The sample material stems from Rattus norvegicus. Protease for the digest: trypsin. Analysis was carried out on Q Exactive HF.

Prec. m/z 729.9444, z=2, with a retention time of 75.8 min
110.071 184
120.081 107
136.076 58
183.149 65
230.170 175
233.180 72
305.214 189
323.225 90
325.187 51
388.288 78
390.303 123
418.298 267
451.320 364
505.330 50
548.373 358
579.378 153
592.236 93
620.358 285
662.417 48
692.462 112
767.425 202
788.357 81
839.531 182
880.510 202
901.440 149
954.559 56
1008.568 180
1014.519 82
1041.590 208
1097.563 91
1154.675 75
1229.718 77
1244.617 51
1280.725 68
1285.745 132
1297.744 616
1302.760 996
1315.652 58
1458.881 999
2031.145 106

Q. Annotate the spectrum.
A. y_1 at 451.320 | y_2 at 579.378 | y_3 at 692.462 | y_4 at 839.531 | y_5 at 954.559 | y_6 at 1041.590 | b_1 at 418.298 | b_2 at 505.330 | b_3 at 620.358 | b_4 at 767.425 | b_5 at 880.510 | b_6 at 1008.568 | a_1 at 390.303 | prec at 1458.881 | Imm-F at 120.081 | cleaved tag at 305.214

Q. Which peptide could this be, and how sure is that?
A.
#1 [+304.2071]-ISDFLQK[+304.2071]: 99%

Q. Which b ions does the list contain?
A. b1, b2, b3, b4, b5 and b6.